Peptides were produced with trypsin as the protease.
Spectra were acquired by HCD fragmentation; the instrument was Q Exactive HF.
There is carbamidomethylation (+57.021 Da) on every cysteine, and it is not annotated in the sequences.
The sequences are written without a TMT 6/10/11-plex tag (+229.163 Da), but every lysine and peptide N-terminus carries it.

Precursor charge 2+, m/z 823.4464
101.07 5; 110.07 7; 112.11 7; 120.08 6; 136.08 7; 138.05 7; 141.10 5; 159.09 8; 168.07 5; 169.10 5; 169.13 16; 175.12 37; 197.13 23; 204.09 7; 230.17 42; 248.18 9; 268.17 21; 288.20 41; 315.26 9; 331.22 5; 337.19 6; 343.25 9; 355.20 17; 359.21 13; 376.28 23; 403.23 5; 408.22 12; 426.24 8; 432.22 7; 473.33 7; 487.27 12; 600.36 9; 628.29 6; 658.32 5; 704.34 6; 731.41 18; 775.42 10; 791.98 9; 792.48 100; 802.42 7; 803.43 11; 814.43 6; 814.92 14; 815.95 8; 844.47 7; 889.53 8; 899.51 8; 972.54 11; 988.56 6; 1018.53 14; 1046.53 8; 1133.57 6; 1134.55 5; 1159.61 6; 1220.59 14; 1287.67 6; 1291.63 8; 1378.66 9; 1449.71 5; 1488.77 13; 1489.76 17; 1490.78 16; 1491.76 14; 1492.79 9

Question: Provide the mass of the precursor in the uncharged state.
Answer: Result 1644.878 Da; calc: (m/z − 1.00728) × 2.

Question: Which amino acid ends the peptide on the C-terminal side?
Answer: R, arginine.

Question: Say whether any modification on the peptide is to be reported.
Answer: None to report.

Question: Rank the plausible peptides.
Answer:
1. EQIMLQIEQER (0.99)

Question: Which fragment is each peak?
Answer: 230.17 -> whole tag, 175.12 -> y1, 731.41 -> b4, 814.92 -> prec-NH3 2+, 359.21 -> b1, 487.27 -> b2, 972.54 -> b6, 600.36 -> b3, 1046.53 -> y8, 432.22 -> y3, 844.47 -> b5, 1287.67 -> y10, 1159.61 -> y9, 331.22 -> a1, 101.07 -> Q immonium

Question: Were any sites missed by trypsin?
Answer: No site was missed.